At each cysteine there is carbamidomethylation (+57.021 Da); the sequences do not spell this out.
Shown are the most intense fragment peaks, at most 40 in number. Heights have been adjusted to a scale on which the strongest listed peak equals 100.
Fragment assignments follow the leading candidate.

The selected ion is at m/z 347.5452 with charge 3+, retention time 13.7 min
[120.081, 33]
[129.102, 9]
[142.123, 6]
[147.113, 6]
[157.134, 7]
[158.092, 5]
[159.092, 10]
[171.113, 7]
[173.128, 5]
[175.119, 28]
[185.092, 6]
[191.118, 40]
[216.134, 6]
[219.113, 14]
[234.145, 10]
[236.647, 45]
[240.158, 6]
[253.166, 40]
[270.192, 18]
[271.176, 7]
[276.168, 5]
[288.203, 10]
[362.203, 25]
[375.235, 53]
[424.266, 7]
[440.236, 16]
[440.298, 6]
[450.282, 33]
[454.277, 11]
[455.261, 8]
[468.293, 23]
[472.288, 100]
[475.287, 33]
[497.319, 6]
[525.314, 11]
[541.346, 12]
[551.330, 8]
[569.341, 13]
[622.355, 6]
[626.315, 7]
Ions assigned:
ion	m/z
y4+	472.288
y3+	375.235
y4++	236.647
b2-NH3+	253.166
b4-H2O+	450.282
y1+	175.119
b4+	468.293
b2+	270.192
b5+	569.341
a5+	541.346
y4-H2O+	454.277
y2+	288.203
b5-H2O+	551.330
y4-NH3+	455.261
y2-NH3+	271.176
a4+	440.298
internal-PS	185.092
y1-NH3+	158.092
b5-H2O++	276.168
Plausible peptides:
  LRPTTPSIR | high, 99%
Chemical formula: C45H81N15O13
Theoretical neutral mass: 1039.6138 Da
Explained intensity: 61%
Precursor neutral mass: 1039.614 Da
Peptide ends: one end was not made by the enzyme

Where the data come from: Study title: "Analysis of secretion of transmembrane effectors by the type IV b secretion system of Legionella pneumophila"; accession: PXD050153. Species: Legionella pneumophila. Proteins were subjected to digestion with trypsin. Instrument: Q Exactive, HCD.